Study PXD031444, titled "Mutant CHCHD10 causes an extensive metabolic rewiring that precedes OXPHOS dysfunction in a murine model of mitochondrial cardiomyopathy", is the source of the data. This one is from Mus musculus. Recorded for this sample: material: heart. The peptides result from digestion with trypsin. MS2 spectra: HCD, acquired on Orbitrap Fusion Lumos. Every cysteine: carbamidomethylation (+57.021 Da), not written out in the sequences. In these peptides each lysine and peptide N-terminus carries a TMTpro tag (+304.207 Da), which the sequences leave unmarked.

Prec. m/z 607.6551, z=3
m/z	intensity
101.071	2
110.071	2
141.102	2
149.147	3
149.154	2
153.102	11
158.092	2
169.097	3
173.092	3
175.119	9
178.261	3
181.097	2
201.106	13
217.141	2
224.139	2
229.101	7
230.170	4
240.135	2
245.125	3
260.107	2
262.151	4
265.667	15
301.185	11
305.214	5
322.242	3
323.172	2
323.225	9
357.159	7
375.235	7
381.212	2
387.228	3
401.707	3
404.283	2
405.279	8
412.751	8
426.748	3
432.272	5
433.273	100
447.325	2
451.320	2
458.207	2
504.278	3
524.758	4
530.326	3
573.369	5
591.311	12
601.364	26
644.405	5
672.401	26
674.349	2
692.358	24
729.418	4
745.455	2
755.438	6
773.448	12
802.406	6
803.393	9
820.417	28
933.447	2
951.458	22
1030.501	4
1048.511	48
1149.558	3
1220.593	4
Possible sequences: {"QPAATPMQTSELSR": "confident, 99%"}
PTMs: only the fixed ones; Elemental formula: C70[13C]7H130N20[15N]2O26S; Precursor mass error: +0.6 ppm; Backbone bonds with an ion: 13 of 13; Protein match: PGC-1 and ERR-induced regulator in muscle protein 1 (Perm1, Q149B8); Taxon: Mus musculus; Neutral mass: 1819.943 Da
Fragment matches: 101.071 -> imm Q, 141.102 -> internal PA-CO, 158.092 -> y1-NH3, 169.097 -> internal PA, 173.092 -> internal AT, 175.119 -> y1, 201.106 -> internal PM-CO, 229.101 -> internal PM, 240.135 -> internal PAA, 245.125 -> y2-NH3, 260.107 -> internal MQ, 262.151 -> y2, 305.214 -> intact tag, 357.159 -> internal PMQ, 375.235 -> y3, 401.707 -> y7-H2O 2+, 405.279 -> a1, 433.273 -> b1, 458.207 -> internal TPMQ, 504.278 -> y4, 524.758 -> y9 2+, 530.326 -> b2, 573.369 -> a3, 591.311 -> y5, 601.364 -> b3, 644.405 -> a4, 672.401 -> b4, 674.349 -> y6-H2O, 692.358 -> y6, 745.455 -> a5, 755.438 -> b5-H2O, 773.448 -> b5, 802.406 -> y7-H2O, 803.393 -> y7-NH3, 820.417 -> y7, 933.447 -> y8-H2O, 951.458 -> y8, 1030.501 -> y9-H2O, 1048.511 -> y9, 1149.558 -> y10, 1220.593 -> y11